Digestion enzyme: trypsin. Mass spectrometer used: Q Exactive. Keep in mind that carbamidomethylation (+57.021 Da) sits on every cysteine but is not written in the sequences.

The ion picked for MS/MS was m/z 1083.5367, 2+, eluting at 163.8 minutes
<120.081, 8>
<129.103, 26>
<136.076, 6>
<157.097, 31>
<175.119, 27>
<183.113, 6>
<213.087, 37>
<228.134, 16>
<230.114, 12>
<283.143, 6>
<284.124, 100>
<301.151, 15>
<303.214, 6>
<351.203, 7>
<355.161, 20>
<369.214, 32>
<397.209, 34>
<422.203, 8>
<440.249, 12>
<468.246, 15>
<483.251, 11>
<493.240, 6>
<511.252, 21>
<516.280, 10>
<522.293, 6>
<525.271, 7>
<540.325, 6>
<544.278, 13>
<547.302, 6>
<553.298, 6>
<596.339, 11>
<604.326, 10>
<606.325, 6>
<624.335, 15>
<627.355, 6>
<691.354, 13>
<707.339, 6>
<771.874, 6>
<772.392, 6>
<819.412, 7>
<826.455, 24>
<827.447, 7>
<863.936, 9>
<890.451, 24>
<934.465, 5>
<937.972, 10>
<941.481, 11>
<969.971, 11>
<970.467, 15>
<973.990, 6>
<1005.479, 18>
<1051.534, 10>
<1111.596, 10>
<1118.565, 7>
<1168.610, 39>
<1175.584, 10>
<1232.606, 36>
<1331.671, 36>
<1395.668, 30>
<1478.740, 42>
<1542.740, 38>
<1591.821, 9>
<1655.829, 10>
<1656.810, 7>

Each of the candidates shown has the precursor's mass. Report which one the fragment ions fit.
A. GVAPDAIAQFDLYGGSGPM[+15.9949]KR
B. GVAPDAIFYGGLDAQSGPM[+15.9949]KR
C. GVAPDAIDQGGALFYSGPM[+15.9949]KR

Answer B: GVAPDAIFYGGLDAQSGPM[+15.9949]KR. Matched b and y ions per candidate: 15 for A, 22 for B and 15 for C.

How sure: high
Matched peaks: 284.124 internal APD, 1478.740 y14-CH4SO, 1168.610 y12-CH4SO, 1542.740 y14, 213.087 internal PD, 1331.671 y13-CH4SO, 1232.606 y12, 397.209 internal PDAI, 157.097 b2, 1395.668 y13, 175.119 y1, 129.103 a2, 826.455 y8-CH4SO, 890.451 y8, 511.252 b6, 355.161 internal APDA, 1005.479 y9, 228.134 b3, 970.467 y18²⁺ M+1, 624.335 b7, 691.354 y6, 544.278 internal PDAIF, 941.481 y9-CH4SO, 596.339 a7, 969.971 y18²⁺, 604.326 y5, 1175.584 y11, 1051.534 prec-CH4SO²⁺, 937.972 y18-CH4SO²⁺, 1655.829 y15, 863.936 y16²⁺, 1591.821 y15-CH4SO, 422.203 b5-H2O, 120.081 immonium F, 819.412 y7, 1118.565 y10, 540.325 y5-CH4SO, 707.339 internal PDAIFY, 136.076 immonium Y, 303.214 y2, 627.355 y6-CH4SO, 771.874 y14²⁺, 606.325 b7-H2O, 493.240 b6-H2O, 547.302 y4, 934.465 b9